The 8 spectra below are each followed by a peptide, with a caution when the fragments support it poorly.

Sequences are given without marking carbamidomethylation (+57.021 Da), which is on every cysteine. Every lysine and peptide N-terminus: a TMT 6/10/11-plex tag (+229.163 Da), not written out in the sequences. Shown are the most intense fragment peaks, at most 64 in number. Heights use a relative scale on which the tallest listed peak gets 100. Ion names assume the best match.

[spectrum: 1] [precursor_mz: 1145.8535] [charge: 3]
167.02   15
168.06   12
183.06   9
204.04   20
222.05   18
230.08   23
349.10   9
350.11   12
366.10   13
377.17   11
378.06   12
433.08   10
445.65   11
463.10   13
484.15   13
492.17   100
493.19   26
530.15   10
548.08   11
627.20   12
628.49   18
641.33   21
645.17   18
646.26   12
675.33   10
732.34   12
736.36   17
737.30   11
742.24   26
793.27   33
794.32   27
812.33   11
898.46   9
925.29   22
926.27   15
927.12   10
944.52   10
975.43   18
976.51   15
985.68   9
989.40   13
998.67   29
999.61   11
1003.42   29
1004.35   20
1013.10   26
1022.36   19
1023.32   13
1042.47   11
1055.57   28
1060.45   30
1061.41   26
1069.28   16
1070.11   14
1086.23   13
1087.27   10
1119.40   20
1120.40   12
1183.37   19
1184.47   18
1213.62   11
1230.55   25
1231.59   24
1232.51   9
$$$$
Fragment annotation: nothing assigned
Peptide candidates: no reliable match

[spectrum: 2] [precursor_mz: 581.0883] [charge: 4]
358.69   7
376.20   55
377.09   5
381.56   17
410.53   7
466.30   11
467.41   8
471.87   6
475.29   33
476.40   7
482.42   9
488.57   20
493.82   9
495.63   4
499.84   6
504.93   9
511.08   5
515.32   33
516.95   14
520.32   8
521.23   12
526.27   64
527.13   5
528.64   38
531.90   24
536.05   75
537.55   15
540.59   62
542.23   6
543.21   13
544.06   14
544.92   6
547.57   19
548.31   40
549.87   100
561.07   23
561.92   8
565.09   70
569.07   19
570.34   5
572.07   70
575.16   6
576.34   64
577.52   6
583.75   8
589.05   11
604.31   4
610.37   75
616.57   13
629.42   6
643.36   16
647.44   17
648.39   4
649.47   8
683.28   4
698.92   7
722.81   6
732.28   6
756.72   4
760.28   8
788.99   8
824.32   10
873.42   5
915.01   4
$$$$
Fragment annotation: y1+ +K (376.20), y2+ +V (475.29), y3+ +T (576.34), y4+ +A (647.44), y5+ +L (760.28), b3++ +KKE (537.55), b9++ (873.42), y4-H2O+ (629.42), b8-H3PO4++ (788.99), y1+ isotope (377.09), y2+ isotope (476.40), y3+ isotope (577.52), y4+ isotope (648.39)
Peptide candidates: {"KKESS(+79.97)SM(+15.99)LATVK": "45%", "KKES(+79.97)SSM(+15.99)LATVK": "40%", "KKESSS(+79.97)M(+15.99)LATVK": "15%"}

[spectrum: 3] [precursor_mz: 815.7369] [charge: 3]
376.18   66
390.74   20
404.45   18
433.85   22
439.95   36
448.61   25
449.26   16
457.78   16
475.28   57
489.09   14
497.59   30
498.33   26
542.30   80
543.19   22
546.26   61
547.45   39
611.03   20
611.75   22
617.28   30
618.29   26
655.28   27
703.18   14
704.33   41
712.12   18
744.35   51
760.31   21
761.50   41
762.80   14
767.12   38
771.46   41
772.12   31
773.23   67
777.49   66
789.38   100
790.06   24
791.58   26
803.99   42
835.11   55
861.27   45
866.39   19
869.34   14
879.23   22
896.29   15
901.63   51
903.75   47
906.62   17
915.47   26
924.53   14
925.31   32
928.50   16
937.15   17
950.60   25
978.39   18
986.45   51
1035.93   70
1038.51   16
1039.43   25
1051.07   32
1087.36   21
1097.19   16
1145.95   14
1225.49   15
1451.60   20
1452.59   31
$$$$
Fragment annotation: y1+ +K (376.18), y2+ +V (475.28), y3+ +A (546.26), y4+ +A (617.28), y5+ +C (777.49), y6+ +F (924.53), y7+ +N (1038.51), y11+ (1451.60), y15++ (903.75), b6+ (879.23), b7++ +D (497.59), b9++ +VQ (611.75), b11++ +GE (704.33), b12++ +N (761.50), b13++ +F (835.11), b15++ +CA (950.60), b17++ +AV (1035.93), y5-NH3+ (760.31), b3-H3PO4+ (542.30), b7-H3PO4+ (896.29), b7-H3PO4++ (448.61), b11-H3PO4++ (655.28), b15-H3PO4++ (901.63), b16-H3PO4++ (937.15), b3-H3PO4+ isotope (543.19)
Peptide candidates: {"RSS(+79.97)PAADVQGENFCAAVK": "75%", "RS(+79.97)SPAADVQGENFCAAVK": "25%"}

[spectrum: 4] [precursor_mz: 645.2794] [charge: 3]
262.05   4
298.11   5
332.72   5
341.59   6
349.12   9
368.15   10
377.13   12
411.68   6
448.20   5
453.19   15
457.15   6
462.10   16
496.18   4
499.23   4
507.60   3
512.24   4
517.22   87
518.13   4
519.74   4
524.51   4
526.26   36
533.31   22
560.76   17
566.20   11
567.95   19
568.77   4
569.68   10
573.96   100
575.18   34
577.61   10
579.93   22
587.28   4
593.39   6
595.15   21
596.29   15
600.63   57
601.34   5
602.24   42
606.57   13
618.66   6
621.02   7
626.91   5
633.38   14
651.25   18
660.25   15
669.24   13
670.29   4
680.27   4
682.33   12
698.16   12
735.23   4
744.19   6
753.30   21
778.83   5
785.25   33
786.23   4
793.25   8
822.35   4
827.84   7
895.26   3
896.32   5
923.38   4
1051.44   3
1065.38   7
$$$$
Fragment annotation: y2+ +SR (262.05), y3+ +S (349.12), y5+ +PA (517.22), y6+ +T(+79.97) (698.16), y7+ +S (785.25), y8++ +Q (457.15), y9++ +T (507.60), b2+ +HE (496.18), b3+ +V (595.15), b3++ (298.11), b4+ +S (682.33), b4++ (341.59), b5+ +A (753.30), b5++ (377.13), b9++ (618.66), b12++ +T(+79.97)PA (793.25), y6-H2O+ (680.27), y8-H2O+ (895.26), y8-NH3+ (896.32), y11-H3PO4++ (577.61), b6-H3PO4+ (822.35), b6-H3PO4++ (411.68), b7-H3PO4+ (923.38), b7-H3PO4++ (462.10), b8-H3PO4+ (1051.44), b8-H3PO4++ (526.26), b8-H2O++ (566.20), b9-H3PO4++ (569.68), b10-H3PO4++ (660.25), b12-H3PO4++ (744.19), y5+ isotope (518.13), y7+ isotope (786.23)
Peptide candidates: {"HEVSAS(+79.97)TQST(+79.97)PASSR": "85%", "HEVS(+79.97)ASTQST(+79.97)PASSR": "10%"}
Theoretical neutral mass: 1932.8183 Da

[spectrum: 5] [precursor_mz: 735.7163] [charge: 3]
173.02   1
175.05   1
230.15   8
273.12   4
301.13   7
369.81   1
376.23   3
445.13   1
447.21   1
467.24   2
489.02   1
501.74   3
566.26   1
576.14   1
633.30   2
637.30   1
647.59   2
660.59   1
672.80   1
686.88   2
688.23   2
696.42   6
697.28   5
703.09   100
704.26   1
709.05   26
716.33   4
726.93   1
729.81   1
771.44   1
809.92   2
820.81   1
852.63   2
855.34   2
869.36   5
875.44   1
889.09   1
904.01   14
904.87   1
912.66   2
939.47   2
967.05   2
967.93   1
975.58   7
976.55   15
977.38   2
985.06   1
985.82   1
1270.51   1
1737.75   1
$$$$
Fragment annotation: nothing assigned
Peptide candidates: no peptide assigned

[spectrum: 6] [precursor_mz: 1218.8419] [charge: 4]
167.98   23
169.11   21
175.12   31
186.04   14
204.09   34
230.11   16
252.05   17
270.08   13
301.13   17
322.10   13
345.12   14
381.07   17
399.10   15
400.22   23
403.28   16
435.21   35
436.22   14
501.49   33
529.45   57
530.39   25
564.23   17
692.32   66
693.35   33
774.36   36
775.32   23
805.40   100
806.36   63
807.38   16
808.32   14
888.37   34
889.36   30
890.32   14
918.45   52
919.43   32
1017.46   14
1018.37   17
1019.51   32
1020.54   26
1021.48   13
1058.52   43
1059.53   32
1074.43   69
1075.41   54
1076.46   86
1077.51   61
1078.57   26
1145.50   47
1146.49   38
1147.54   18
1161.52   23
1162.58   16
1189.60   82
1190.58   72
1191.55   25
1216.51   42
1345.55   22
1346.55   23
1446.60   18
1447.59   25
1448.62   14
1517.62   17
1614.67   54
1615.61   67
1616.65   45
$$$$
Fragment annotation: y1+ +R (175.12), y3+ +FL (435.21), y4+ +E (564.23), y6+ +PL (774.36), y7+ +N (888.37), y8+ +E (1017.46), y9+ +G (1074.43), y10+ +A (1145.50), y11+ +A (1216.51), y12+ +E (1345.55), y13+ +T (1446.60), y14+ +A (1517.62), y15+ +P (1614.67), b1+ +A (301.13), b2+ +V (400.22), b4+ +EY (692.32), b5+ +L (805.40), b5++ (403.28), b6+ +L (918.45), b7+ +T (1019.51), b8+ +G (1076.46), b9+ +I (1189.60), y2-H2O+ (270.08), b8-H2O+ (1058.52), y3+ isotope (436.22), b4+ isotope (693.35), y6+ isotope (775.32), b5+ isotope (806.36), b6+ isotope (919.43), b7+ isotope (1020.54), b8-H2O+ isotope (1059.53), y9+ isotope (1075.41), b8+ isotope (1077.51), y10+ isotope (1146.49), b9+ isotope (1190.58), y12+ isotope (1346.55), y15+ isotope (1615.61)
Peptide candidates: {"AVEYLLTGIPGS(+79.97)PEPEHGSVQESQVSEQPATEAAGENPLEFLR": "55%", "AVEYLLTGIPGSPEPEHGSVQESQVS(+79.97)EQPATEAAGENPLEFLR": "20%", "AVEYLLTGIPGSPEPEHGSVQES(+79.97)QVSEQPATEAAGENPLEFLR": "10%", "AVEYLLTGIPGSPEPEHGS(+79.97)VQESQVSEQPATEAAGENPLEFLR": "10%"}

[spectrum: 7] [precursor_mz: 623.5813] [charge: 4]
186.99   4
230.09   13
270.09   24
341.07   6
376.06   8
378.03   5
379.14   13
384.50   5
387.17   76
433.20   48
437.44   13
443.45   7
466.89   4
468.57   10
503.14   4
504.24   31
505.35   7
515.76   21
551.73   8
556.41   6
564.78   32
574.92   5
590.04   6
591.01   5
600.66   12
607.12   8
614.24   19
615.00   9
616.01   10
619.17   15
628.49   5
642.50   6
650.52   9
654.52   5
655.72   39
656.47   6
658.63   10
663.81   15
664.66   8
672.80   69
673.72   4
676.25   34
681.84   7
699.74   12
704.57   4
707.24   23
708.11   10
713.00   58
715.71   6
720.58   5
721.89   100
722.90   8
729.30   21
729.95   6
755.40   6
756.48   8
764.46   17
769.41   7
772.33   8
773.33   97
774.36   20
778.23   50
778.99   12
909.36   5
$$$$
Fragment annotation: y2+ +GK (433.20), y3+ +A (504.24), y5+ +GD (676.25), y6+ +P (773.33), y6++ (387.17), y7++ +Y (468.57), b6++ (564.78), b7++ +V (614.24), b9++ +TN (721.89), b10++ +I (778.23), y6-H2O+ (755.40), b3-H3PO4++ (379.14), b4-NH3+ (909.36), b6-H3PO4++ (515.76), b8-H3PO4++ (616.01), b8-H2O++ (655.72), b9-H3PO4++ (672.80), b9-H2O++ (713.00), b10-H3PO4++ (729.30), y3+ isotope (505.35), y6+ isotope (774.36)
Peptide candidates: {"KTS(+79.97)ASDVTNIYPGDAGK": "50%", "KTSAS(+79.97)DVTNIYPGDAGK": "30%", "KT(+79.97)SASDVTNIYPGDAGK": "15%"}

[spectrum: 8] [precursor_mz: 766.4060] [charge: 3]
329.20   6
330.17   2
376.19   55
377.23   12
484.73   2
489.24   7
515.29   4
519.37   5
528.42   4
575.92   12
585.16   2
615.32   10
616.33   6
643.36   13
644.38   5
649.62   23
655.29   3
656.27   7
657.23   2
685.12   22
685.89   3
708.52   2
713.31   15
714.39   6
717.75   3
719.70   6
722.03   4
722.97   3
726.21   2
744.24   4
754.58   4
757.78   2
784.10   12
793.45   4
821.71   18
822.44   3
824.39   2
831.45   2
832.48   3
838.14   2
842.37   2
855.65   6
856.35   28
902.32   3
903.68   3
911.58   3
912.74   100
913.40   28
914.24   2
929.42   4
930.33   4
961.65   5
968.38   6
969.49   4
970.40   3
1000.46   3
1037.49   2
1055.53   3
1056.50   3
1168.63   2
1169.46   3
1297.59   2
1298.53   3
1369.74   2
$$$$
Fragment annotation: y1+ +K (376.19), y2+ +I (489.24), y3+ +S(+79.97) (656.27), y4+ +G (713.31), y5+ +E (842.37), y6+ +S (929.42), y7+ +A (1000.46), y11++ (722.03), b1+ +V (329.20), b3+ +SV (515.29), b5+ +GA (643.36), b9+ (1055.53), b9++ (528.42), b10+ +L (1168.63), b11+ +E (1297.59), b11++ (649.62), b12++ +A (685.12), b15++ +SEG (821.71), y5-H2O+ (824.39), y6-H3PO4+ (831.45), b9-H2O+ (1037.49), b10-H2O++ (575.92), b14-H2O++ (784.10), b16-H3PO4++ (856.35), b17-H3PO4++ (912.74), y4-H3PO4+ or a5+ (615.32), y1+ isotope (377.23), b5+ isotope (644.38), y3+ isotope (657.23), y4+ isotope (714.39)
Peptide candidates: {"VSVGAPDLSLEASEGS(+79.97)IK": "98%"}
Theoretical neutral mass: 2296.1969 Da

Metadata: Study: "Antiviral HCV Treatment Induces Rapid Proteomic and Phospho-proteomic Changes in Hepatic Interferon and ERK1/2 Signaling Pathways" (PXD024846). The sample originates from Homo sapiens. Instrument of acquisition: Orbitrap Fusion. MS2 resolution: low (0.5 m/z tolerance).